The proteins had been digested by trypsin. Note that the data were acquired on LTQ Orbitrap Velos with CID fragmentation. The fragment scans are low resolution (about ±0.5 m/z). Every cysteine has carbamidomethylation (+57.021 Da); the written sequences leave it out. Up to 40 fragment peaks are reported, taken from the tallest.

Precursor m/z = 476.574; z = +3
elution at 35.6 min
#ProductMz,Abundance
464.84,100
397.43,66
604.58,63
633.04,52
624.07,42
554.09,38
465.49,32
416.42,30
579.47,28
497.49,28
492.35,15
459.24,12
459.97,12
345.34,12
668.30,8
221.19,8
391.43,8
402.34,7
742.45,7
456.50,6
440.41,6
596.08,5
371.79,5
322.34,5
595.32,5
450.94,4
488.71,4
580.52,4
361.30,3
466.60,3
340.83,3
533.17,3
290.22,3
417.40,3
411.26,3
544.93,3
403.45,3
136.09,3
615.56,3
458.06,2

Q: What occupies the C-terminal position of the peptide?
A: Arginine, i.e. R.

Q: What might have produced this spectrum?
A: YGTINHYSFGIR
How sure: very strong

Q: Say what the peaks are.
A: y10++ at 604.58, y11++ at 633.04, y11-H2O++ at 624.07, y9++ at 554.09, b7-H2O++ or y11-H2O+++ at 416.42, y5 at 579.47, y8++ at 497.49, y4 at 492.35, b8-H2O++ at 459.97, y3 at 345.34, b2 at 221.19, y6 at 742.45, y7++ at 440.41, y6++ at 371.79, b3 at 322.34, y5 M+1 at 580.52, y5++ at 290.22, y9-H2O++ at 544.93

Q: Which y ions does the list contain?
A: y3, y4, y5, y6, y7, y8, y9, y10 and y11.

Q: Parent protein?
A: Ribosome biogenesis protein NSA2 homolog (BN1723_010278, A0A0G4KWV8), residues 141 to 152; the same sequence is also encoded elsewhere (other genes: 3).

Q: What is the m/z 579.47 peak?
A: That's y5 at m/z 579.47, in other words the last 5 residues (SFGIR), charge 1+.

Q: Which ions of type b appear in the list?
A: b2 and b3.